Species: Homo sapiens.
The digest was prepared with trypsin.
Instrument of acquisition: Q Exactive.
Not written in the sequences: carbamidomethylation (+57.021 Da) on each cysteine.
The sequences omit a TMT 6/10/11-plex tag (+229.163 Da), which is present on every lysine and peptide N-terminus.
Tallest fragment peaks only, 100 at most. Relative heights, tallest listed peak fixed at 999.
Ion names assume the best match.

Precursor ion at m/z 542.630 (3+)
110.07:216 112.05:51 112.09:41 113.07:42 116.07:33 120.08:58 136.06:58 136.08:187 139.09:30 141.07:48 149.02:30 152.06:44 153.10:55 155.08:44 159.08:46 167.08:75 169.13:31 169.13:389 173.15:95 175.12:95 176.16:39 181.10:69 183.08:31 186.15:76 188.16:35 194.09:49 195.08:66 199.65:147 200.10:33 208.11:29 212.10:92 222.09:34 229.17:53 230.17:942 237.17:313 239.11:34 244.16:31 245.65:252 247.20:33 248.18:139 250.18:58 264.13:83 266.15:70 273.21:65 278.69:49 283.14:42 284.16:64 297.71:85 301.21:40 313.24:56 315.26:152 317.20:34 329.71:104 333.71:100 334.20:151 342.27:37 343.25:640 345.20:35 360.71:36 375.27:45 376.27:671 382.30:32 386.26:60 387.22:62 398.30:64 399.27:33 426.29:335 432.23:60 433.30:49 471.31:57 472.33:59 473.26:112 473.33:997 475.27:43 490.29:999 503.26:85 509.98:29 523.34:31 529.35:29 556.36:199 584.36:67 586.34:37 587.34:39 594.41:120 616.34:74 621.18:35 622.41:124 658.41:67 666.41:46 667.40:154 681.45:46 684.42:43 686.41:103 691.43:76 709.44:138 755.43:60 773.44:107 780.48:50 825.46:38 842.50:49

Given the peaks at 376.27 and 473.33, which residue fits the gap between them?
gap=97.06; residue=proline (P); residue mass=97.05

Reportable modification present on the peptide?
Yes, oxidation on M2 and phosphorylation on T8.

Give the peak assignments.
490.29	b2
473.33	y2
230.17	tag ion
376.27	y1
343.25	b1
426.29	b2-CH4SO
237.17	y2²⁺
556.36	y3-H3PO4
315.26	a1
709.44	b5-CH4SO
622.41	b4-CH4SO
773.44	b5
686.41	b4
266.15	internal PVS-H2O
658.41	a4
284.16	internal PVS
755.43	b5-H2O
780.48	b6-CH4SO
278.69	y3-H3PO4²⁺
842.50	y6-H3PO4
684.42	y4-H3PO4
587.34	b3
523.34	b3-CH4SO

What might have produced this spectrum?
LM(+15.99)PVSAQT(+79.97)PK (high)

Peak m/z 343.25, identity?
The peak at m/z 343.25 is the ion b1, which here means the first residue (L), charge 1+.